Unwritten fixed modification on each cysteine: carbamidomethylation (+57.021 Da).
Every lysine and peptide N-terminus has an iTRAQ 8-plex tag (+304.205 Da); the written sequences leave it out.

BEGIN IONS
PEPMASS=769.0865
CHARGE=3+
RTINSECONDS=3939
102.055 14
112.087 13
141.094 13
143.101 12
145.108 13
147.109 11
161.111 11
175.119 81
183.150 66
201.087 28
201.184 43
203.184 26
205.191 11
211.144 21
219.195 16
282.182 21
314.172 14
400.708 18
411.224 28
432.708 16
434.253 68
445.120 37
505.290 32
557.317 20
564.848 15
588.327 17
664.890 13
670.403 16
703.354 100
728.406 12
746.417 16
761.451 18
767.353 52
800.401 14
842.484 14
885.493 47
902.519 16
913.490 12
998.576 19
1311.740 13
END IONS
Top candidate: EAM(+15.99)DPIAELLSQLSGVRR
How sure: good, 90%
Other candidates: none
PTMs: oxidation on M3; Theoretical neutral mass: 2304.2414 Da; Mass error: -1.6 ppm; Intensity explained: 62%; Bond coverage: 7 of 17; Precursor neutral mass: 2304.238 Da; Order not shown by the fragments: M3-D4, P5-I6, A7-E8, S11-R17
Fragment annotation:
ion	m/z
imm(E)	102.055
imm(R-NH3)	112.087
y1	175.119
internal PIA	282.182
internal IAE	314.172
internal PIAE	411.224
b1	434.253
b2	505.290
y5-NH3	557.317
y10^2	564.848
b3-CH4SO	588.327
y12^2	664.890
y6-NH3	670.403
b4-CH4SO	703.354
y14-NH3^2	761.451
b4	767.353
b5-CH4SO	800.401
y8-NH3	885.493
y8	902.519
b6-CH4SO	913.490
y9-NH3	998.576
y12-NH3	1311.740

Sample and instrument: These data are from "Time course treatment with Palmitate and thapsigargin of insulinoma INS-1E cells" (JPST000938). In terms of species, the sample is from Rattus rattus. Sample details: material: INS-1E insulinoma cells; strain: INS-1E. The digestion used trypsin. Instrument: LTQ Orbitrap Velos; fragmentation: HCD.